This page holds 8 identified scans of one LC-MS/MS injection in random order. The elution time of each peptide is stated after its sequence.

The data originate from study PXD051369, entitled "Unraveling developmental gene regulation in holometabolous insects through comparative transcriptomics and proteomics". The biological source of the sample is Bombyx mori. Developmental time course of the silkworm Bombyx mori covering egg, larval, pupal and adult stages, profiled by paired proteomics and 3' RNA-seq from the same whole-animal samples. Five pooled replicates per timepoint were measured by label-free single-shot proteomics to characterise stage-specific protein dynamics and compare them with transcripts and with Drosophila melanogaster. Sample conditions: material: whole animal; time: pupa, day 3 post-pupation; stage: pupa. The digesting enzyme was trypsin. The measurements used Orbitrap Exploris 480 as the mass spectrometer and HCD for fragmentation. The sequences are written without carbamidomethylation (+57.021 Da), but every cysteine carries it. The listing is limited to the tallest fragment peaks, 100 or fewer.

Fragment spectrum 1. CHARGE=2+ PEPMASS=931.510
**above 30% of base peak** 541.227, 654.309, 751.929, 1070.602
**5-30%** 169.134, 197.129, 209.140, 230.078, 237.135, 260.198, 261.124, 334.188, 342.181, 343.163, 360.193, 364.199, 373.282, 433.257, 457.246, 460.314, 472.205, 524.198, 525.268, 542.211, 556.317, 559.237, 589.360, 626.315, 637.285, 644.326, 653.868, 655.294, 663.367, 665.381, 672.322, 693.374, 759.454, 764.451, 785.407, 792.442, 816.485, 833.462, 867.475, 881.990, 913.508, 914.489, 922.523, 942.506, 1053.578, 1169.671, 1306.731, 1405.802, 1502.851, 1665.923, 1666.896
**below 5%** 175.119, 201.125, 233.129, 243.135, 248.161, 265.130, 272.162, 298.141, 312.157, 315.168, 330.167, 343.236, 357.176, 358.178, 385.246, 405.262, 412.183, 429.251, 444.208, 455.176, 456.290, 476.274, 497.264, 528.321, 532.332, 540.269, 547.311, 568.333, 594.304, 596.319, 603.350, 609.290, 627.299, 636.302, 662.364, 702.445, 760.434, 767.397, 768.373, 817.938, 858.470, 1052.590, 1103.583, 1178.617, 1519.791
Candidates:
  VPYPVHVPVDRPYPVK | 90%
Fragment matches: a2 169.134; b2 197.129; internal-VH-CO 209.140; internal-PY-CO 233.129; internal-VH 237.135; internal-PY 261.124; internal-PVD 312.157; internal-PVH 334.188; b3-H2O 342.181; y3 343.236; internal-PYP 358.178; b3 360.193; a4 429.251; internal-PVHV 433.257; b4 457.246; a5 528.321; b5 556.317; internal-PYPVH 594.304; y5 603.350; y11^2 653.868; a6 665.381; b6 693.374; y13^2 751.929; y6 759.454; a7 764.451; b7 792.442; y14^2 833.462; b15^2 858.470; y15^2 881.990; parent-H2O^2 922.523; y9-H2O 1052.590; y9-NH3 1053.578; y9 1070.602; b10 1103.583; y10 1169.671; y11 1306.731; y12 1405.802; y13 1502.851; y14 1665.923
tR = 69.2 min

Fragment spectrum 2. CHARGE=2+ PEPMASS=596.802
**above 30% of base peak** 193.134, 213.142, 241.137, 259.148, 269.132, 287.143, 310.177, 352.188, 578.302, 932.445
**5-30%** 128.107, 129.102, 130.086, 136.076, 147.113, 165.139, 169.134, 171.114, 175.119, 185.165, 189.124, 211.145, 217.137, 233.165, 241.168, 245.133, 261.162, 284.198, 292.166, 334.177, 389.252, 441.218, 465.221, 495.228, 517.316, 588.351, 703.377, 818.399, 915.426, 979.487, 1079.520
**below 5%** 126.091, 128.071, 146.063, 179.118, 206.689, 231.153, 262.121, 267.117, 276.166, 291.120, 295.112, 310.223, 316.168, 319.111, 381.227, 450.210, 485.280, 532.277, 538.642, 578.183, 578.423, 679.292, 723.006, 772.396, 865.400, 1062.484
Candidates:
  IFNN(+0.98)DAQITR | 98%
Fragment matches: y1 175.119; a2 233.165; b2 261.162; y2 276.166; y6^2 352.188; y3 389.252; y4 517.316; y5 588.351; y6 703.377; y7 818.399; y8-NH3 915.426; y8 932.445; y9-NH3 1062.484; y9 1079.520
tR = 56.4 min

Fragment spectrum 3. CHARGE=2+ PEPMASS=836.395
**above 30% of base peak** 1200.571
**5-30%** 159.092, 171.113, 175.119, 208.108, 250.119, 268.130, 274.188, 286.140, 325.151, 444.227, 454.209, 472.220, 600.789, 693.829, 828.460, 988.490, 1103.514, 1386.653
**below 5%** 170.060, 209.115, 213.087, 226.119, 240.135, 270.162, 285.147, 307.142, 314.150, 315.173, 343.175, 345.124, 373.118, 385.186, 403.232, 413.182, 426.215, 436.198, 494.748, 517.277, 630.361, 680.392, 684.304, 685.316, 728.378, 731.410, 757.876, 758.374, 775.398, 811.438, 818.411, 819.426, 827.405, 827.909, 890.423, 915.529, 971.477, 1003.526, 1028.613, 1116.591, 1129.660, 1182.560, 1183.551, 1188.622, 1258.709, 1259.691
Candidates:
  (+42.01)-DKWPDCPTLNEVR | 85%
Fragment matches: W immonium 159.092; y1 175.119; internal-PD 213.087; b2-H2O 268.130; y2 274.188; b2 286.140; internal-PDC 373.118; y3 403.232; a3 444.227; b3-H2O 454.209; b3 472.220; y8^2 494.748; y4 517.277; y10^2 600.789; y5 630.361; b5 684.304; y11-NH3^2 685.316; y11^2 693.829; y6 731.410; y12^2 757.876; y12^2 M+1 758.374; y7-NH3 811.438; y7 828.460; y8 988.490; y9 1103.514; y10-H2O 1182.560; y10-NH3 1183.551; y10 1200.571; y11 1386.653
tR = 75.9 min

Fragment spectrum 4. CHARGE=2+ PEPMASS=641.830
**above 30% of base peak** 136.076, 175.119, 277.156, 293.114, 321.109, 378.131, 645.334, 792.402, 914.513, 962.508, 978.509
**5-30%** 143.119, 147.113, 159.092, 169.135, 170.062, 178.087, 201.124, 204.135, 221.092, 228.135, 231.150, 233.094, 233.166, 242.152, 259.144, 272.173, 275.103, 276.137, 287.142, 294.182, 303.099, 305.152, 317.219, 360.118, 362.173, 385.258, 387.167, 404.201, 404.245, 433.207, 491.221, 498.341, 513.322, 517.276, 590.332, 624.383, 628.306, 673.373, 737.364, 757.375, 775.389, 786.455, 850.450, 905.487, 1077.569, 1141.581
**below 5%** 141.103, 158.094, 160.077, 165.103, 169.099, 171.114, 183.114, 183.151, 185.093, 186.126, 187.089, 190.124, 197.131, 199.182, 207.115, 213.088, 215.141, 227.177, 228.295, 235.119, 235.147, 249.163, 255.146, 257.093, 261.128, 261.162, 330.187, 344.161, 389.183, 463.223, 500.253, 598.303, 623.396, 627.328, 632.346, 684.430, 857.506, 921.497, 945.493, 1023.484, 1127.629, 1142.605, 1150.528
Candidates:
  (+42.01)-VYGALM(+15.99)WSLGK | 90%
Fragment matches: Y immonium 136.076; y1 147.113; W immonium 159.092; y2-H2O 186.126; y2 204.135; internal-GAL 242.152; a2 277.156; b2-H2O 287.142; b2 305.152; y3 317.219; b3-H2O 344.161; b3 362.173; internal-GALM(+15.99) 389.183; y4 404.245; b4 433.207; y5 590.332; y6-CH4SO 673.373; y6 737.364; y7-CH4SO 786.455; y7 850.450; y9-CH4SO 914.513; y8 921.497; y9 978.509; y10-CH4SO 1077.569; y10 1141.581
tR = 109.5 min

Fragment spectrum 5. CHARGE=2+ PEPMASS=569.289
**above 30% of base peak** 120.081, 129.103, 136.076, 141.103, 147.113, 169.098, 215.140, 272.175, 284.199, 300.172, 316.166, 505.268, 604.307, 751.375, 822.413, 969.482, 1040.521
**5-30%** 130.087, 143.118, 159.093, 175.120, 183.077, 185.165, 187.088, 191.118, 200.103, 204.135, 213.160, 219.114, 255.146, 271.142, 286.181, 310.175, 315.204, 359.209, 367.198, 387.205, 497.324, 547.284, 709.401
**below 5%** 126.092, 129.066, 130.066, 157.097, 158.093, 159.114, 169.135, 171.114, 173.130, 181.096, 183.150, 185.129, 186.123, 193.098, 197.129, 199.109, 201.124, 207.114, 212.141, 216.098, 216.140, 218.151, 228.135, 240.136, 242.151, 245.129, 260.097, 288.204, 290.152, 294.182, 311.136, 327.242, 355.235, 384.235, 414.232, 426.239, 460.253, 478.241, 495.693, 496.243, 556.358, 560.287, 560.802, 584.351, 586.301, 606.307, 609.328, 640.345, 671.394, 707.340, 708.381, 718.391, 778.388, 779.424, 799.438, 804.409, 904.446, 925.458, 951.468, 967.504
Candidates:
  PAFAFGSSTPR | 99%
Fragment matches: F immonium 120.081; a2 141.103; y1-NH3 158.093; b2 169.098; internal-TP-CO 171.114; y1 175.120; internal-TP-H2O 181.096; internal-AF-CO 191.118; internal-TP 199.109; internal-AF 219.114; y2-NH3 255.146; y2 272.175; internal-AFA 290.152; b3 316.166; a4 359.209; b4 387.205; y4 460.253; y5 547.284; parent-H2O^2 560.287; y6-H2O 586.301; y6 604.307; y7 751.375; y8-H2O 804.409; y8 822.413; y9-H2O 951.468; y9 969.482; y10 1040.521
tR = 64.6 min

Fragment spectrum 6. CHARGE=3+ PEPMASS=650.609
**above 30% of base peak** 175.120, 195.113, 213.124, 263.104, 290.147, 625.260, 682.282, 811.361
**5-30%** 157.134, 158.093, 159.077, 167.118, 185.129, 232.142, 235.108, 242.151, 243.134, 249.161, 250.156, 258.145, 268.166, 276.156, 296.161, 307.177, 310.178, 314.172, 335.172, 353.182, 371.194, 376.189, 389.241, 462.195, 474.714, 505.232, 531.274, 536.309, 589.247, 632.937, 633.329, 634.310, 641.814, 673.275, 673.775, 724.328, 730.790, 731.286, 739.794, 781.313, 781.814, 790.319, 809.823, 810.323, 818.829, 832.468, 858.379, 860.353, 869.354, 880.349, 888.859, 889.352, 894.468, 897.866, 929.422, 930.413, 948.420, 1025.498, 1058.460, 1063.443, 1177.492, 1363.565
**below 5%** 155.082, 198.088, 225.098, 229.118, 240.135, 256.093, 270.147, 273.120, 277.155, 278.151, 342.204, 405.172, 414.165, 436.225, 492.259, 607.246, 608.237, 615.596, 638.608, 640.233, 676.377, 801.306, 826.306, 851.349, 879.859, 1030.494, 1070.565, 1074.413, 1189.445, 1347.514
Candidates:
  (+42.01)-LGTGTDGENDHSVYGDDR | 90%
Fragment matches: y1-NH3 158.093; internal-GT 159.077; y1 175.120; a2 185.129; b2-H2O 195.113; b2 213.124; internal-HS 225.098; y2-NH3 273.120; y2 290.147; b3-H2O 296.161; b3 314.172; b4-H2O 353.182; b4 371.194; y3 405.172; y4 462.195; y8^2 474.714; y10^2 589.247; y5-H2O 607.246; y5-NH3 608.237; y5 625.260; y12-H2O^2 673.275; y12-H2O^2 M+1 673.775; y12^2 682.282; y6 724.328; y13-H2O^2 730.790; y13-NH3^2 731.286; y13^2 739.794; y14-H2O^2 781.313; y14-H2O^2 M+1 781.814; y14^2 790.319; y15-H2O^2 809.823; y15-NH3^2 810.323; y7 811.361; y15^2 818.829; y16-H2O^2 860.353; y16^2 869.354; y17-H2O^2 888.859; y17-NH3^2 889.352; y17^2 897.866; y8-H2O 930.413; y8 948.420; y9 1063.443; y10 1177.492; y12 1363.565
tR = 45.2 min

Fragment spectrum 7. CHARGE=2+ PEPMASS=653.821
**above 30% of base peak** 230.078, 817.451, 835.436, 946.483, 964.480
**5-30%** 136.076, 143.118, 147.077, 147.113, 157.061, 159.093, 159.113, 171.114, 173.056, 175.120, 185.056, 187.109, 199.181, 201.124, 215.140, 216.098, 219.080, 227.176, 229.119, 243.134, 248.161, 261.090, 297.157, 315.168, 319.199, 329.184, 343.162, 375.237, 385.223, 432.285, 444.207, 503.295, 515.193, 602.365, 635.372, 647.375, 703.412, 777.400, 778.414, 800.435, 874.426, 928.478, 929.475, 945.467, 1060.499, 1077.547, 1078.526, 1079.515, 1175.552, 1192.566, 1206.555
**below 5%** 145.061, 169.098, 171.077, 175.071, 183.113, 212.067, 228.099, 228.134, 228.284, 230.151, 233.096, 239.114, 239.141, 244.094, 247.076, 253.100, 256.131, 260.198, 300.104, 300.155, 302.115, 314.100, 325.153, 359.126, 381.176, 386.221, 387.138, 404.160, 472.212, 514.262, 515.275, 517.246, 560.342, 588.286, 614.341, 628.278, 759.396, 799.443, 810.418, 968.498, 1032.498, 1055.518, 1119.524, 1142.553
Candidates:
  N(+0.98)GGLEGMSQLATK | 98%
Fragment matches: internal-GL-CO 143.118; a2 145.061; y1 147.113; internal-GL 171.114; b2 173.056; b3-H2O 212.067; internal-LE-CO 215.140; internal-SQ 216.098; internal-MS 219.080; internal-GGL 228.134; b3 230.078; y2-H2O 230.151; internal-LE 243.134; y2 248.161; internal-GLE 300.155; a4 315.168; y3 319.199; b4-H2O 325.153; internal-SQL 329.184; b4 343.162; internal-GMSQ 404.160; y4 432.285; y5 560.342; y6 647.375; y7 778.414; y8 835.436; y9 964.480
tR = 70.7 min

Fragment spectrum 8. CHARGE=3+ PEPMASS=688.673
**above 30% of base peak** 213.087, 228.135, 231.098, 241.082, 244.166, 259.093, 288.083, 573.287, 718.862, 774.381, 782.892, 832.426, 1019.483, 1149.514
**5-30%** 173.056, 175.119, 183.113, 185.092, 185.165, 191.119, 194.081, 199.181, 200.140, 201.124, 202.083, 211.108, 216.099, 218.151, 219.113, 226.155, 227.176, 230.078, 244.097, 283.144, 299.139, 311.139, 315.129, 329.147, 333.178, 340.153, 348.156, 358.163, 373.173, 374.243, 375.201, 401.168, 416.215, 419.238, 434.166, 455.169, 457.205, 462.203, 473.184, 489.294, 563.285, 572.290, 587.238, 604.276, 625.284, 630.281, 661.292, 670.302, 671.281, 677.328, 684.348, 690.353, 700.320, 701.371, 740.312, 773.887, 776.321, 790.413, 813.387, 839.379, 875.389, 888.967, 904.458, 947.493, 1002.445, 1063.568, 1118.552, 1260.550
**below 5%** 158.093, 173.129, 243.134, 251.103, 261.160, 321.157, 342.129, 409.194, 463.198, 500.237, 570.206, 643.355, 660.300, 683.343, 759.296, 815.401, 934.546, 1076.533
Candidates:
  N(+0.98)GDLVQGSYSLVEPDGTRR | 95%
Fragment matches: y1-NH3 158.093; b2 173.056; y1 175.119; b3 288.083; internal-EPD 342.129; a4 373.173; b4 401.168; y4 489.294; b5 500.237; y6-NH3 684.348; y12^2 690.353; y6 701.371; y13^2 718.862; y14-H2O^2 773.887; y14-NH3^2 774.381; y14^2 782.892; y7-NH3 813.387; y15^2 832.426; y16^2 888.967
tR = 74.9 min